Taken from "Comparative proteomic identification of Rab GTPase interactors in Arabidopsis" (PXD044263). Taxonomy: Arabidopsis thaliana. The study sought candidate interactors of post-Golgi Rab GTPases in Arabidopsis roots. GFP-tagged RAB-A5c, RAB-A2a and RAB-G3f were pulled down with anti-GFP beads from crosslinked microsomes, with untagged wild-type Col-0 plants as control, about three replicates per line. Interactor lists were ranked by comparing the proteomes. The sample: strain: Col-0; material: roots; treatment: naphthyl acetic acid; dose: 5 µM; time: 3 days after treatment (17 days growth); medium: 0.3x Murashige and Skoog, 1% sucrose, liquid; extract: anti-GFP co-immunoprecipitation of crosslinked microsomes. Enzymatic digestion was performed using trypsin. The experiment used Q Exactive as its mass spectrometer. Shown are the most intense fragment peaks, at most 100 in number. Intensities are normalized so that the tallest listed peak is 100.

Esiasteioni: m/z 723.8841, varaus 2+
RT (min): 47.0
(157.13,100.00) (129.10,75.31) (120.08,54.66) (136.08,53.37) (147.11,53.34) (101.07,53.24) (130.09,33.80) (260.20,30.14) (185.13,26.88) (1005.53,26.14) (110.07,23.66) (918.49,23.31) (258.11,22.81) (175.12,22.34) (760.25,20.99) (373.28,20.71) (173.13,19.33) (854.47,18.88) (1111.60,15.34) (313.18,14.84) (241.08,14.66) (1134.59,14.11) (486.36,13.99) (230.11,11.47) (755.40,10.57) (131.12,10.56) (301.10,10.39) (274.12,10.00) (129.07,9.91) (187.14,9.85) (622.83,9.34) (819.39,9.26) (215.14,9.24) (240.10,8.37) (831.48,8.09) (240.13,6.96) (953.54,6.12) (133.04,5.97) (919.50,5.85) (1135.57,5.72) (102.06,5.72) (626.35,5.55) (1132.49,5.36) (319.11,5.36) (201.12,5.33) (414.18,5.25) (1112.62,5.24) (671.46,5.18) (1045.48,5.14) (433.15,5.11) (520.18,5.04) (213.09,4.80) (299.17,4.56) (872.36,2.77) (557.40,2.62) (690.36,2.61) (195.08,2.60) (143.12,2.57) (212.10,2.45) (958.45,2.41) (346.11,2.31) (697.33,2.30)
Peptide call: AIQESSC[Carbamidomethyl]NALLLK
Probability: 0.99
Calculated monoisotopic mass: 1445.7548 Da
Precursor mass error: -0.8 ppm
Bonds covered: 10 of 12
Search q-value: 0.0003
Stretches of unproven order: A1-I2
Fragment ions: 101.07: immonium Q | 102.06: immonium E | 129.10: y(1)-H2O | 130.09: y(1)-NH3 | 133.04: immonium C(cam) | 147.11: y(1) | 157.13: a(2) | 185.13: b(2) | 260.20: y(2) | 299.17: internal NAL | 313.18: b(3) | 373.28: y(3) | 433.15: internal SC[Carbamidomethyl]NA | 486.36: y(4) | 557.40: y(5) | 622.83: y(11)-H2O++ | 671.46: y(6) | 831.48: y(7) | 872.36: b(8)-H2O | 1005.53: y(9) | 1134.59: y(10)